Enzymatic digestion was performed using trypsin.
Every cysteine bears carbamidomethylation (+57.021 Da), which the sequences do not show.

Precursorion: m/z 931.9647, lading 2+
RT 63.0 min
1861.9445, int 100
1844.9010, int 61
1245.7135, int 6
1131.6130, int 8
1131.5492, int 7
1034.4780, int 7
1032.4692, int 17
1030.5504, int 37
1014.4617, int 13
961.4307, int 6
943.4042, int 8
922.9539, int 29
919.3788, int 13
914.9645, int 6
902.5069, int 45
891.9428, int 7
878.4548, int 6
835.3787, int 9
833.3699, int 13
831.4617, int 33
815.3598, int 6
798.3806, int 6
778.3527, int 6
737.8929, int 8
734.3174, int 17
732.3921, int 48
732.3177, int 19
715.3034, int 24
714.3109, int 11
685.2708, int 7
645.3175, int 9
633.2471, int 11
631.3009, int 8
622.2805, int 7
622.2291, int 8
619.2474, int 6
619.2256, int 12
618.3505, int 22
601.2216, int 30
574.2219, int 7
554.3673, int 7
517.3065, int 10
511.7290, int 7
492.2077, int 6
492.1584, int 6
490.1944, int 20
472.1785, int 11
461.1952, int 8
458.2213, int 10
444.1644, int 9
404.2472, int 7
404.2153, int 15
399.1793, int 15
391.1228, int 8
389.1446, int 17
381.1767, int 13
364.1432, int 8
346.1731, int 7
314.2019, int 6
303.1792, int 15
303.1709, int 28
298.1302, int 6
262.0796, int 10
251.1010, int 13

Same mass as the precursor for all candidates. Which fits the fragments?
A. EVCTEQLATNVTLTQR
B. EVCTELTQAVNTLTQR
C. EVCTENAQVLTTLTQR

B, i.e. EVCTELTQAVNTLTQR. Matching the b and y ions to the spectrum gives 9 for A, 17 for B and 7 for C.

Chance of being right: 99%
Peak identities:
303.1792 y2
389.1446 b3
472.1785 b4-18
490.1944 b4
517.3065 y4
601.2216 b5-18
618.3505 y5
619.2474 b5
714.3109 b6-18
732.3177 b6
732.3921 y6
737.8929 y13(2+)
815.3598 b7-18
831.4617 y7
833.3699 b7
902.5069 y8
922.9539 parent-18(2+)
943.4042 b8-18
961.4307 b8
1014.4617 b9-18
1030.5504 y9
1032.4692 b9
1131.5492 b10
1131.6130 y10